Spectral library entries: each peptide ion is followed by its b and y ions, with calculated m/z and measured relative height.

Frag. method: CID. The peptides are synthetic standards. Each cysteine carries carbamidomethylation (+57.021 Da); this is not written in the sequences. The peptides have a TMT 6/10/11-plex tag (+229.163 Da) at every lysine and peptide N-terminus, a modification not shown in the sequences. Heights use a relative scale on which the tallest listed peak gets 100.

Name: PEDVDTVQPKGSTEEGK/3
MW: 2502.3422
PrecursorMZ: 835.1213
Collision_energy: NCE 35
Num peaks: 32
376.276 3 y1
433.297 13 y2
456.266 9 b2
562.340 11 y3
571.292 53 b3
647.374 2 y8²⁺
670.361 9 b4
691.382 4 y4
695.901 100 y9²⁺
759.930 16 y10²⁺
784.440 23 b10²⁺
785.388 61 b5
792.430 11 y5
809.464 9 y11²⁺
812.951 65 b11²⁺
856.467 3 b12²⁺
859.988 66 y12²⁺
879.462 4 y6
886.436 9 b6
906.991 4 b13²⁺
917.502 8 y13²⁺
936.484 19 y7
967.036 70 y14²⁺
971.512 16 b14²⁺
985.504 15 b7
1024.549 17 y15²⁺
1036.033 14 b15²⁺
1064.544 4 b16²⁺
1089.071 3 y16²⁺
1113.562 33 b8
1293.741 2 y8
1390.794 15 y9

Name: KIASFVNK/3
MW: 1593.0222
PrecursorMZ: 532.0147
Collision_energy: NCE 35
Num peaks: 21
294.218 38 b1²⁺
350.760 62 b2²⁺
376.276 35 y1
386.278 96 b3²⁺
429.794 100 b4²⁺
490.319 96 y2
503.328 92 b5²⁺
504.308 62 y7²⁺
552.863 85 b6²⁺
587.428 12 b1
589.387 62 y3
609.884 58 b7²⁺
700.512 4 b2
736.456 27 y4
771.549 4 b3
823.488 54 y5
858.581 8 b4
894.525 23 y6
1005.650 4 b5
1007.609 12 y7
1104.718 8 b6

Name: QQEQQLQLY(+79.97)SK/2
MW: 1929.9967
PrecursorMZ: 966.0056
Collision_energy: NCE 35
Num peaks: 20
358.229 28 b1
376.276 28 y1
463.308 44 y2
486.287 34 b2
615.330 60 b3
706.337 51 y3
723.366 1 y9²⁺
743.389 52 b4
819.422 74 y4
871.447 100 b5
947.480 10 y5
984.531 82 b6
1060.564 61 y6
1112.590 91 b7
1188.623 2 y7
1225.674 45 b8
1445.724 10 y9
1468.703 34 b9
1555.735 20 b10
1573.782 12 y10

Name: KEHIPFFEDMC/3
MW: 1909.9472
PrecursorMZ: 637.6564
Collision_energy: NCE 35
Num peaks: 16
310.089 5 y2
358.739 2 b2²⁺
425.116 2 y3
427.268 8 b3²⁺
483.810 34 b4²⁺
532.337 1 b5²⁺
554.159 1 y4
605.871 7 b6²⁺
679.405 12 b7²⁺
701.227 2 y5
743.927 23 b8²⁺
801.440 45 b9²⁺
853.530 4 b3
866.960 100 b10²⁺
945.348 7 y7
966.614 3 b4

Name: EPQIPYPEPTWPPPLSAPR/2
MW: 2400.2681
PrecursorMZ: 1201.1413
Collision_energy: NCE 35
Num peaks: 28
359.213 14 b1
430.241 1 y4
456.266 3 b2
543.325 1 y5
584.324 37 b3
640.378 2 y6
697.408 53 b4
722.883 4 y13²⁺
737.430 10 y7
794.461 4 b5
834.483 76 y8
852.941 7 y15²⁺
909.483 2 y16²⁺
957.524 28 b6
1020.562 10 y9
1022.039 15 y18²⁺
1054.577 1 b7
1121.610 6 y10
1183.620 20 b8
1218.663 39 y11
1347.706 2 y12
1381.720 3 b10
1444.758 42 y13
1567.799 19 b11
1607.822 4 y14
1664.852 2 b12
1704.874 100 y15
1817.958 4 y16

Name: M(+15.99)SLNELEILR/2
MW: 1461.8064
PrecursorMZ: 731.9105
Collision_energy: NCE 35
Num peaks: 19
288.203 10 y2
377.206 27 b1
401.287 100 y3
443.753 1 y7²⁺
464.238 13 b2
500.295 18 y8²⁺
530.330 12 y4
577.322 24 b3
643.414 94 y5
691.365 75 b4
772.456 12 y6
820.407 73 b5
886.499 29 y7
933.491 14 b6
999.583 61 y8
1062.534 91 b7
1086.615 75 y9
1175.618 28 b8
1288.702 46 b9

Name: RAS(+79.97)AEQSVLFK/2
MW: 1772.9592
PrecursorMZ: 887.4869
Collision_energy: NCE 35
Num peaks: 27
376.276 39 y1
386.271 10 b1
457.308 8 b2
475.797 2 y6²⁺
523.344 27 y2
540.319 2 y7²⁺
569.776 1 b8²⁺
575.837 2 y8²⁺
624.307 4 b3
626.318 1 b9²⁺
636.428 32 y3
659.336 26 y9²⁺
695.344 8 b4
699.853 29 b10²⁺
735.497 17 y4
822.529 18 y5
824.386 100 b5
950.587 22 y6
952.445 7 b6
1039.477 2 b7
1079.630 19 y7
1138.546 5 b8
1150.667 35 y8
1251.630 15 b9
1317.665 11 y9
1388.702 5 y10
1398.698 13 b10

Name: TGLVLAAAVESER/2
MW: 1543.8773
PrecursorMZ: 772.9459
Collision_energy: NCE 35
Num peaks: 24
304.162 3 y2
331.218 14 b1
388.239 29 b2
391.194 33 y3
473.254 33 y9²⁺
501.323 82 b3
520.236 10 y4
600.392 96 b4
619.305 16 y5
690.342 25 y6
713.476 75 b5
761.379 28 y7
784.513 44 b6
832.416 73 y8
855.550 47 b7
926.587 59 b8
945.500 100 y9
1025.656 33 b9
1044.568 68 y10
1154.698 44 b10
1157.652 15 y11
1214.674 51 y12
1241.730 5 b11
1370.773 17 b12

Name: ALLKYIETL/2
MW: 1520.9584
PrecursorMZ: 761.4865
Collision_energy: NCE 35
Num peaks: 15
301.207 6 b1
414.291 7 b2
442.820 17 b4²⁺
524.352 39 b5²⁺
527.375 6 b3
580.894 49 b6²⁺
645.415 100 b7²⁺
695.939 41 b8²⁺
884.633 3 b4
995.597 9 y6
1047.697 3 b5
1108.682 7 y7
1160.781 3 b6
1221.766 6 y8
1289.823 1 b7

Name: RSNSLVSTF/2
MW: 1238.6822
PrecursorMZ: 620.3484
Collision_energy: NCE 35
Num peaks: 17
267.134 15 y2
337.693 19 b4²⁺
354.166 5 y3
386.271 9 b1
394.235 55 b5²⁺
443.769 100 b6²⁺
453.234 3 y4
473.303 17 b2
487.285 88 b7²⁺
537.809 48 b8²⁺
566.318 1 y5
587.346 8 b3
674.378 5 b4
787.462 30 b5
886.531 61 b6
973.563 21 b7
1074.610 4 b8

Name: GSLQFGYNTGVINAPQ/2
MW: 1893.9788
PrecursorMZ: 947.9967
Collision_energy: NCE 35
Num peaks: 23
315.166 8 y3
429.209 10 y4
487.308 2 b3
542.293 18 y5
615.366 10 b4
641.362 1 y6
698.383 4 y7
762.435 12 b5
799.431 11 y8
819.456 4 b6
913.474 13 y9
982.520 20 b7
1076.537 1 y10
1096.562 17 b8
1133.559 6 y11
1197.610 11 b9
1254.632 4 b10
1280.627 6 y12
1353.700 40 b11
1408.686 2 y13
1466.784 33 b12
1580.827 20 b13
1651.864 100 b14

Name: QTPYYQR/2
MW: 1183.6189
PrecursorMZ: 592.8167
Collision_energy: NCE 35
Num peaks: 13
175.119 14 y1
303.178 4 y2
358.229 65 b1
414.206 6 y6²⁺
459.276 63 b2
466.241 7 y3
556.329 3 b3
629.304 4 y4
719.393 100 b4
726.357 89 y5
827.405 65 y6
882.456 59 b5
1010.514 49 b6

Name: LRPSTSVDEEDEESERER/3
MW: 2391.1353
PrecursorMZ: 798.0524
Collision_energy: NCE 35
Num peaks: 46
230.635 4 y3²⁺
295.156 1 y4²⁺
304.162 7 y2
338.672 17 y5²⁺
343.254 3 b1
403.194 17 y6²⁺
460.263 14 y3
467.715 100 y7²⁺
485.798 4 b7²⁺
499.355 13 b2
525.228 34 y8²⁺
543.311 70 b8²⁺
589.750 29 y9²⁺
596.408 1 b3
607.833 10 b9²⁺
654.271 66 y10²⁺
672.354 14 b10²⁺
676.337 10 y5
683.440 4 b4
711.784 11 y11²⁺
729.867 50 b11²⁺
761.319 11 y12²⁺
784.488 10 b5
805.380 3 y6
855.358 1 y14²⁺
858.910 13 b13²⁺
871.520 3 b6
898.874 1 y15²⁺
902.426 6 b14²⁺
934.422 13 y7
947.401 31 y16²⁺
966.947 31 b15²⁺
970.588 4 b7
1025.451 1 y17²⁺
1044.998 16 b16²⁺
1049.449 4 y8
1085.615 77 b8
1109.519 87 b17²⁺
1178.492 1 y9
1214.658 9 b9
1307.535 3 y10
1343.700 10 b10
1458.727 33 b11
1587.770 4 b12
1716.812 3 b13
1932.887 3 b15